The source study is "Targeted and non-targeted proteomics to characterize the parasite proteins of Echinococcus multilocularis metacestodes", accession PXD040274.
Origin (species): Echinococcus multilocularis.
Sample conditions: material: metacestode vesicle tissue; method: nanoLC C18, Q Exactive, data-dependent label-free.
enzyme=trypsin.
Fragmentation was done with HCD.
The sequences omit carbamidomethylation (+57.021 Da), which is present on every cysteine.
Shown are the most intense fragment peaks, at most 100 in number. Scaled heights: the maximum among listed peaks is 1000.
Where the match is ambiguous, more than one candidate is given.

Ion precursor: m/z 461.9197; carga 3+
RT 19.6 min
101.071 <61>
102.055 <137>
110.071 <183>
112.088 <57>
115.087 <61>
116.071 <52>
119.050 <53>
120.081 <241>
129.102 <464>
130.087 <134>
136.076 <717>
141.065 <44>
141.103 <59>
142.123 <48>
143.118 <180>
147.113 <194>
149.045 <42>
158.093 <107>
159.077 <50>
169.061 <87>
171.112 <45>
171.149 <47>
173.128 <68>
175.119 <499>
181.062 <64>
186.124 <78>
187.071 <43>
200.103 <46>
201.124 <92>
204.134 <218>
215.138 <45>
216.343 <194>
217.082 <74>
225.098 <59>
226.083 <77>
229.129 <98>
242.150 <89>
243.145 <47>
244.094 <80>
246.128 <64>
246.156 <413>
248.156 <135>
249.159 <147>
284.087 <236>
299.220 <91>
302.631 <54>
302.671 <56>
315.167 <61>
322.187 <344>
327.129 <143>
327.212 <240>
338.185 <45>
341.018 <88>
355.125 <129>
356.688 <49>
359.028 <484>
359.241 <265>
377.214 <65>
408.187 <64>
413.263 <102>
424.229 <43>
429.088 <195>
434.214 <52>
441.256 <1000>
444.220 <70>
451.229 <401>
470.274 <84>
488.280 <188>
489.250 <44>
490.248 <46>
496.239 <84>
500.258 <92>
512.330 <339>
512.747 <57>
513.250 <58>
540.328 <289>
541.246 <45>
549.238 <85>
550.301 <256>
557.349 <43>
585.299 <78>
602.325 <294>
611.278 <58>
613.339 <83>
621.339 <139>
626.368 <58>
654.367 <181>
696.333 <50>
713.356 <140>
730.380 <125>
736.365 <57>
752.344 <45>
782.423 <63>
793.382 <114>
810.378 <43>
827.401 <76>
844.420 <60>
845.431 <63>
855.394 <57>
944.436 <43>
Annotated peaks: 175.12 y1+ | 246.16 y2+ | 359.24 y3+ | 488.28 y4+ | 602.33 y5+ | 730.38 y6+ | 844.42 y7+ | 327.21 b3+ | 441.26 b4+ | 540.33 b5+ | 654.37 b6+ | 782.42 b7+ | 513.25 b9++ | 158.09 y1-NH3+ | 229.13 y2-NH3+ | 470.27 y4-H2O+ | 585.30 y5-NH3+ | 713.36 y6-NH3+ | 356.69 y6-H2O++ | 827.40 y7-NH3+ | 424.23 b4-NH3+ | 299.22 a3+ | 413.26 a4+ | 512.33 a5+ | 626.37 a6+ | 101.07 imm. Q | 102.06 imm. E | 112.09 imm. R-NH3 | 845.43 y7+ isotope
ID: RGLNVNQNEIAR
Confidence in the match: very high
Elemental formula: C56H98N22O19
Error: -0.4 ppm
Explained intensity: 39%
Protein match: Coronin (EmuJ_000258300, A0A087W2Q2)
Position in protein: 344-355
Species: Echinococcus multilocularis